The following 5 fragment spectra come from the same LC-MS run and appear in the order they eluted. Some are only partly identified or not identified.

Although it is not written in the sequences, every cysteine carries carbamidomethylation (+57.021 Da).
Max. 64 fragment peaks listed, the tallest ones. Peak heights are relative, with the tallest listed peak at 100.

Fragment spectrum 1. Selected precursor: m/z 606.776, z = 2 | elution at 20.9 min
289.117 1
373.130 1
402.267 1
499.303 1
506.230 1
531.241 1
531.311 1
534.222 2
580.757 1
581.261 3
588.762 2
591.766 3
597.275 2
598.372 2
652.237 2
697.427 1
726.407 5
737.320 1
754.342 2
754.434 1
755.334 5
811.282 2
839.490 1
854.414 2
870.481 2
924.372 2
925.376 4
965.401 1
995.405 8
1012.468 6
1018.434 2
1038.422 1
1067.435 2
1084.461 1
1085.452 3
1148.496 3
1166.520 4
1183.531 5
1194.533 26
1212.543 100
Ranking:
- SNSAVGLELAAK with an iron(III) ion in place of three protons (+52.911 Da); the site is not settled, probability 40%
- anything else, probability 60%
Observed mass: 1211.537 Da
Annotation:
289.12 → b_3
402.27 → y_4
506.23 → y_10(2+)
754.34 → y_7
811.28 → b_8
924.37 → b_9
995.41 → b_10
1212.54 → precursor

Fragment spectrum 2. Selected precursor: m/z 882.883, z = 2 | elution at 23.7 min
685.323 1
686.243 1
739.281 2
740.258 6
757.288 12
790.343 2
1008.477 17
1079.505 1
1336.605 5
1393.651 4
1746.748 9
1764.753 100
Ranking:
- ANGEGPCAPPEYAEFR, probability 90%
Mods: only the fixed ones
Formula: C76H109N21O26S
Species: Periconia digitata
Observed mass: 1763.751 Da
Annotation:
685.32 → y_5
686.24 → b_7
739.28 → b_8-H2O
740.26 → b_8-NH3
757.29 → b_8
790.34 → y_14(2+)
1008.48 → y_8
1079.51 → y_9
1336.61 → y_11
1764.75 → precursor

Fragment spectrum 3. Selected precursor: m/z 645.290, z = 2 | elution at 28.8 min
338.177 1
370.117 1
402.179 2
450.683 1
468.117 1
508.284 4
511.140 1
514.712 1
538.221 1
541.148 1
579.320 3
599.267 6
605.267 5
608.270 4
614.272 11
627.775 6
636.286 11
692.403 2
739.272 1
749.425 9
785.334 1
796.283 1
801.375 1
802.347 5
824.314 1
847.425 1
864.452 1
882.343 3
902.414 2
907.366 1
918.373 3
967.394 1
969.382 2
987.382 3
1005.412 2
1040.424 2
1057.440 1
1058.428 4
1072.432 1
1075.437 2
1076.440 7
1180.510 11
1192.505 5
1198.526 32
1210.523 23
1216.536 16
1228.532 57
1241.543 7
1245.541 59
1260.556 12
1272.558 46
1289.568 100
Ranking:
- TLASDGIAGLYR with an iron(III) ion in place of three protons (+52.911 Da) (unlocalised), probability 40%
- anything else, probability 60%
Observed mass: 1288.565 Da
Annotation:
338.18 → y_2
508.28 → y_4
538.22 → y_10(2+)
541.15 → b_5
579.32 → y_5
636.29 → precursor-H2O(2+)
692.40 → y_6
749.43 → y_7
987.38 → y_9-NH3
1075.44 → y_10
1289.57 → precursor

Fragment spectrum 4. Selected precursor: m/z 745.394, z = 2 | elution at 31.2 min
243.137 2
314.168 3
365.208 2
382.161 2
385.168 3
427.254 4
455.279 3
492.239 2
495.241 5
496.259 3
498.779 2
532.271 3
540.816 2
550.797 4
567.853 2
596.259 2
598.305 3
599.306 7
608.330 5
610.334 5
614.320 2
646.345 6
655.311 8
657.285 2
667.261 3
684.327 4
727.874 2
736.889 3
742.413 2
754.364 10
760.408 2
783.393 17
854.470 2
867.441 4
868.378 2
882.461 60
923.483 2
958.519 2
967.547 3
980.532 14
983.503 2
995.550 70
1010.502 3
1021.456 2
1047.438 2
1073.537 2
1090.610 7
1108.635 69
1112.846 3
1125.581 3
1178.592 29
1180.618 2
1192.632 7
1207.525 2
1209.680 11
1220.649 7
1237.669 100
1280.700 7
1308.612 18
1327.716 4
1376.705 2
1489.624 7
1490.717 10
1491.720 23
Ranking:
- KPGAENSVVLLEAY, probability 90%
Mods: none
Formula: C67H108N16O22
Species: Periconia digitata
Observed mass: 1488.773 Da
Annotation:
314.17 → LEA internal
382.16 → y_3
427.25 → LLEA internal
495.24 → y_4
608.33 → y_5
610.33 → b_12-H2O(2+)
646.35 → b_13-NH3(2+)
684.33 → b_7
736.89 → precursor-NH3(2+)
783.39 → b_8
854.47 → a_9
882.46 → b_9
967.55 → a_10
995.55 → b_10
1090.61 → b_11-H2O
1108.64 → b_11
1209.68 → a_12
1220.65 → b_12-NH3
1237.67 → b_12

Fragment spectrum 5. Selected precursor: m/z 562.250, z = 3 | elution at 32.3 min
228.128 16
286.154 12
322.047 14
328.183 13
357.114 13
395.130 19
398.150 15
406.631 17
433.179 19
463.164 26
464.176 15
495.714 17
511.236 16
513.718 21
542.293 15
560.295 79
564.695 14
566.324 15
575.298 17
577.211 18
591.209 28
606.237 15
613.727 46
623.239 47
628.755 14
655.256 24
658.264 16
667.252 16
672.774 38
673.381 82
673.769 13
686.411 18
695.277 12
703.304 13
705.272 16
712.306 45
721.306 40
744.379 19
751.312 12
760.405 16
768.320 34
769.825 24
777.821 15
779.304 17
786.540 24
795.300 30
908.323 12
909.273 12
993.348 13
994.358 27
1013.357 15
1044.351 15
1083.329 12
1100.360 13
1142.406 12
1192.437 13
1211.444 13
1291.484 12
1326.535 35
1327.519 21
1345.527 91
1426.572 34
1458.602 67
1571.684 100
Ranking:
- LNLVDGEMSLEQGVK + an iron(III) ion in place of three protons (+52.911 Da) (site open), probability 40%
- anything else, probability 60%
Observed mass: 1683.728 Da
Annotation:
542.29 → y_5-H2O
560.30 → y_5
591.21 → b_5-NH3
623.24 → y_11(2+)
672.77 → y_12(2+)
673.38 → y_6
760.41 → y_7
777.82 → y_14-NH3(2+)
994.36 → b_9-H2O
1326.54 → y_12-H2O
1327.52 → y_12-NH3
1571.68 → y_14

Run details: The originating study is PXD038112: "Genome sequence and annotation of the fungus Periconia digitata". In terms of species, the sample is from Periconia digitata. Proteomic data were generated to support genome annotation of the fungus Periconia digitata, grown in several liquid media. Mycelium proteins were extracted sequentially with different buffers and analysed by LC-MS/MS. Experimental condition: strain: Y3 (CNCM I-4278); material: mycelium. Proteins were subjected to digestion with trypsin. Instrument used: timsTOF Pro.